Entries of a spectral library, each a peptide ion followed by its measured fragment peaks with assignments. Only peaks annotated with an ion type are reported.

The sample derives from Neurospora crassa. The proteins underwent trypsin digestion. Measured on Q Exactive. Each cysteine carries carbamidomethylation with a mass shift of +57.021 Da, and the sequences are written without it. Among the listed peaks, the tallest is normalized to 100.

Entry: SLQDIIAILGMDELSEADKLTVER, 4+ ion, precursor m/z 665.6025
(104.053 : 29) "imm. M"
(161.074 : 18) "int GM-CO"
(173.128 : 87) "a2"
(175.119 : 41) "y1"
(189.069 : 19) "int GM"
(201.123 : 33) "b2"
(217.082 : 19) "int SE"
(244.093 : 35) "int QD"
(245.076 : 59) "int DE"
(247.075 : 16) "int MD"
(304.096 : 32) "int GMD"
(357.177 : 33) "int LQD"
(358.158 : 17) "int DEL"
(403.229 : 17) "y3"
(413.240 : 20) "int DIIA"
(433.137 : 18) "int GMDE"
(444.208 : 38) "b4"
(504.277 : 43) "y4"
(539.281 : 23) "b5-H2O"
(557.292 : 38) "b5"
(574.301 : 34) "y10++"
(617.360 : 39) "y5"
(630.844 : 26) "y11++"
(670.375 : 22) "b6"
(695.361 : 24) "y12++"
(723.404 : 23) "b7-H2O"
(741.413 : 54) "b7"
(745.457 : 60) "y6"
(752.877 : 34) "y13++"
(818.399 : 17) "y14++"
(846.908 : 93) "y15++"
(860.482 : 37) "y7"
(903.448 : 25) "y16++"
(931.520 : 54) "y8"
(1060.562 : 40) "y9"
(1147.595 : 100) "y10"
(1260.675 : 25) "y11"
Chance of being right: 0.99

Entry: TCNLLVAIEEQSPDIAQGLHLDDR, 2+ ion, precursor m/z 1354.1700
(175.118 : 30) "y1"
(262.085 : 75) "b2"
(275.081 : 11) "int CN"
(290.146 : 49) "y2"
(341.217 : 24) "int NLL"
(376.129 : 62) "b3"
(388.164 : 30) "int CNL"
(405.172 : 9) "y3"
(461.217 : 45) "a4"
(471.201 : 9) "b4-H2O"
(489.212 : 100) "b4"
(501.244 : 10) "int CNLL"
(518.254 : 13) "y4"
(574.299 : 23) "a5"
(584.286 : 13) "b5-H2O"
(585.271 : 25) "b5-NH3"
(602.294 : 35) "b5"
(655.314 : 38) "y5"
(683.348 : 9) "b6-H2O"
(684.340 : 13) "b6-NH3"
(755.373 : 11) "b7-NH3"
(772.397 : 10) "b7"
(825.412 : 30) "y7"
(1024.500 : 28) "y9"
(1137.586 : 38) "y10"
(1547.728 : 8) "y14-NH3"
(1935.904 : 8) "y17"
Chance of being right: 0.99

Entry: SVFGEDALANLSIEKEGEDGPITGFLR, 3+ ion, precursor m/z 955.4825
(120.081 : 100) "imm. F"
(159.113 : 81) "a2"
(173.128 : 7) "int LS-CO"
(175.119 : 20) "y1"
(185.128 : 7) "int AL"
(186.087 : 7) "int AN"
(187.072 : 11) "int GE"
(187.108 : 35) "b2"
(201.123 : 9) "int LS"
(205.097 : 13) "int FG"
(299.171 : 7) "int LAN"
(302.098 : 7) "int GED"
(334.139 : 13) "int FGE"
(449.166 : 10) "int FGED"
(593.340 : 11) "y5"
(803.483 : 7) "y7"
(860.498 : 54) "y8"
(874.450 : 8) "y16++"
(975.525 : 12) "y9"
(1023.529 : 13) "y19++"
(1161.590 : 25) "y11"
(1290.632 : 16) "y12"
(1418.719 : 8) "y13"
(1547.771 : 7) "y14"
Chance of being right: 0.99

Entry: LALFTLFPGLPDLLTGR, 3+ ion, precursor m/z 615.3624
(120.081 : 50) "imm. F"
(127.087 : 7) "int PG-CO"
(155.082 : 31) "int PG"
(157.133 : 12) "a2"
(175.119 : 17) "y1"
(185.092 : 11) "int PD-CO"
(185.128 : 25) "b2"
(187.144 : 8) "int TL-CO"
(213.087 : 24) "int PD"
(215.139 : 7) "int TL"
(232.140 : 7) "y2"
(233.164 : 7) "int LF-CO"
(261.160 : 8) "int LF"
(268.165 : 15) "int PGL"
(298.212 : 7) "b3"
(316.161 : 6) "y3-NH3"
(326.171 : 20) "int LPD"
(332.196 : 7) "int ALF"
(333.187 : 17) "y3"
(344.196 : 16) "int LFT-H2O"
(362.206 : 7) "int LFT"
(386.221 : 19) "y7++"
(415.234 : 10) "int LFPG"
(446.274 : 24) "y4"
(528.317 : 13) "b5-H2O"
(546.325 : 7) "b5"
(559.356 : 56) "y5"
(641.396 : 7) "b6-H2O"
(674.381 : 29) "y6"
(771.434 : 100) "y7"
(788.464 : 7) "b7-H2O"
(941.533 : 9) "y9"
(1038.594 : 20) "y10"
Chance of being right: 0.99

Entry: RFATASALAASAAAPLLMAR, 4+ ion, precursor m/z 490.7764
(115.087 : 18) "int AA-CO"
(120.081 : 68) "imm. F"
(143.081 : 17) "int AA"
(159.076 : 16) "int AS"
(175.119 : 49) "y1"
(183.149 : 44) "int PL-CO"
(211.144 : 34) "int PL"
(212.103 : 42) "int ASA-H2O"
(230.113 : 23) "int ASA"
(344.182 : 15) "b7-H2O++"
(350.711 : 25) "y6++"
(377.194 : 33) "y3"
(409.730 : 22) "b8++"
(445.249 : 22) "b9++"
(603.365 : 38) "y5"
(616.319 : 34) "b6-H2O"
(634.328 : 26) "b6"
(677.371 : 42) "a7"
(700.417 : 98) "y6"
(705.365 : 100) "b7"
(771.458 : 26) "y7"
(818.449 : 36) "b8"
(842.492 : 19) "y8"
Chance of being right: 0.99

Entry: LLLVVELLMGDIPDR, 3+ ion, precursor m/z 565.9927
(104.053 : 60) "imm. M"
(175.119 : 95) "y1"
(199.181 : 45) "a2"
(227.175 : 51) "b2"
(340.260 : 30) "b3"
(342.204 : 18) "int VEL"
(370.172 : 32) "y3-NH3"
(387.202 : 64) "y3"
(500.282 : 100) "y4"
(615.310 : 13) "y5"
(667.435 : 30) "b6"
(672.334 : 84) "y6"
(803.371 : 69) "y7"
Chance of being right: 0.99